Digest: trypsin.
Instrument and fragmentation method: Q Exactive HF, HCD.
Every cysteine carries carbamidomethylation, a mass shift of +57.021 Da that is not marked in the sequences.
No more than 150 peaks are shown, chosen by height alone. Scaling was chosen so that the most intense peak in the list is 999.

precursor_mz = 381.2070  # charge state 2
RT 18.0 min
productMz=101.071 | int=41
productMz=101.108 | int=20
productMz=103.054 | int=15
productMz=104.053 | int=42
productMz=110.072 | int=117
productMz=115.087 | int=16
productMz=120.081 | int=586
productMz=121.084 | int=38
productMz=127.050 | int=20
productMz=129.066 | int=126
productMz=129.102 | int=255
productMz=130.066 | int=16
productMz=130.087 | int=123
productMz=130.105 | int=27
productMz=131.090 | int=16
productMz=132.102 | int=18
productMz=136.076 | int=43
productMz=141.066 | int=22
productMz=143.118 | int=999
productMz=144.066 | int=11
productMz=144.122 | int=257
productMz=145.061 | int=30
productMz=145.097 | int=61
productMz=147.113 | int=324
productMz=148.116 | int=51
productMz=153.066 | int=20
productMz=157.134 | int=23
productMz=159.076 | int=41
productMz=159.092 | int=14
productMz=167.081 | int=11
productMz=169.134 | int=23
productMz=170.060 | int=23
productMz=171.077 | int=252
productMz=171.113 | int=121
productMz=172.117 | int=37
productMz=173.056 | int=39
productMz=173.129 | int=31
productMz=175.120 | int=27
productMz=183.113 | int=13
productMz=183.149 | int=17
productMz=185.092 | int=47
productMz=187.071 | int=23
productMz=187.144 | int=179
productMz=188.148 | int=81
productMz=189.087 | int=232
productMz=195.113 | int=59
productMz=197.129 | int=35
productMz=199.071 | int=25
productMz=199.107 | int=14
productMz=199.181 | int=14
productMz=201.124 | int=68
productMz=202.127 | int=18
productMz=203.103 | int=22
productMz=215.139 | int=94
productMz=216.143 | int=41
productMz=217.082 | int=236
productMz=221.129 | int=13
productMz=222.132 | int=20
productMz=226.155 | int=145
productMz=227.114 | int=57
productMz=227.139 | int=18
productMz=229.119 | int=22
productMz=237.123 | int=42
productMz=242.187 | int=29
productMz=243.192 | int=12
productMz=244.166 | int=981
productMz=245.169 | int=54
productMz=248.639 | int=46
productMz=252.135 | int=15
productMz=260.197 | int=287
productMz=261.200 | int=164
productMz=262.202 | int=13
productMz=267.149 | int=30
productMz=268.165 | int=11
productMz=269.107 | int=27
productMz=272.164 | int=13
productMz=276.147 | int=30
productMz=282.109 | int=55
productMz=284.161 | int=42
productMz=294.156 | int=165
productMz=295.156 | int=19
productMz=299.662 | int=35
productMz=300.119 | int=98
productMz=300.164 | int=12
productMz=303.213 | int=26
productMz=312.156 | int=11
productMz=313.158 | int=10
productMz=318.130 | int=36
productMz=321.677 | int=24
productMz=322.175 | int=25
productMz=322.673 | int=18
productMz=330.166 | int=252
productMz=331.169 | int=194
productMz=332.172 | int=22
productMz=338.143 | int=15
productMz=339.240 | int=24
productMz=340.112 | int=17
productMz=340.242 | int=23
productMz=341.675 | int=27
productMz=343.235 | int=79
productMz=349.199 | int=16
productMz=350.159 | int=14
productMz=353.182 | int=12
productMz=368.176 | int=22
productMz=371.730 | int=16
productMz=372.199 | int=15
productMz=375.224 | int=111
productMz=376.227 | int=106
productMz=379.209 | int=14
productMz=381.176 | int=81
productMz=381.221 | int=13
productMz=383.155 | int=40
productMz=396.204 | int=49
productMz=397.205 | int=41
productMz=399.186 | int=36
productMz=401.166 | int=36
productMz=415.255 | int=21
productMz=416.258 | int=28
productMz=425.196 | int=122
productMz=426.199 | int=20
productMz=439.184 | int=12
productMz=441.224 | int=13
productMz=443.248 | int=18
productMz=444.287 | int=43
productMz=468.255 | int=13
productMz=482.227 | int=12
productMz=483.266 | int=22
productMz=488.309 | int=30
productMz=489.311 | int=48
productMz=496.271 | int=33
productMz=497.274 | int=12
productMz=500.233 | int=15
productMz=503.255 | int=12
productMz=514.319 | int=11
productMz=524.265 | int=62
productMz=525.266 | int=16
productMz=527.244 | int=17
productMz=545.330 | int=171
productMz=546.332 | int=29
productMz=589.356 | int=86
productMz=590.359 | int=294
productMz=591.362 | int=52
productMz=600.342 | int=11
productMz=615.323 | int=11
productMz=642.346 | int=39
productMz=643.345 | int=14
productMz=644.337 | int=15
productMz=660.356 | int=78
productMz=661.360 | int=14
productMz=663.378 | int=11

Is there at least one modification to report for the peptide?
No, none.

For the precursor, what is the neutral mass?
By the relation M = (m/z − 1.00728) × 2, M is 760.399 Da.

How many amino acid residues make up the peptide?
Residues: 7.

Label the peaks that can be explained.
147.113 y1 +K, 244.166 y2 +P, 343.235 y3 +V, 444.287 y4 +T, 545.330 y5 +T, 660.356 y6 +D, 217.082 b2 +TD, 318.130 b3 +T, 129.102 y1-H2O, 130.087 y1-NH3, 226.155 y2-H2O, 227.139 y2-NH3, 642.346 y6-H2O, 321.677 y6-H2O 2+, 199.071 b2-H2O, 300.119 b3-H2O, 401.166 b4-H2O, 500.233 b5-H2O, 189.087 a2, 372.199 parent-H2O 2+, 101.108 imm K, 130.105 y1-H2O isotope, 131.090 y1-NH3 isotope, 148.116 y1 isotope, 245.169 y2 isotope, 546.332 y5 isotope, 643.345 y6-H2O isotope, 661.360 y6 isotope

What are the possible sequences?
TDTTVPK
Match probability: 99%
Could also be: none

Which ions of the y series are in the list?
y1, y2, y3, y4, y5 and y6.

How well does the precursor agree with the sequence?
The m/z calculates to 381.2056, so the error is +3.6 ppm.

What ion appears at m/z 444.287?
The peak at m/z 444.287 comes from y4, that is, the last 4 residues (TVPK), charge 1+.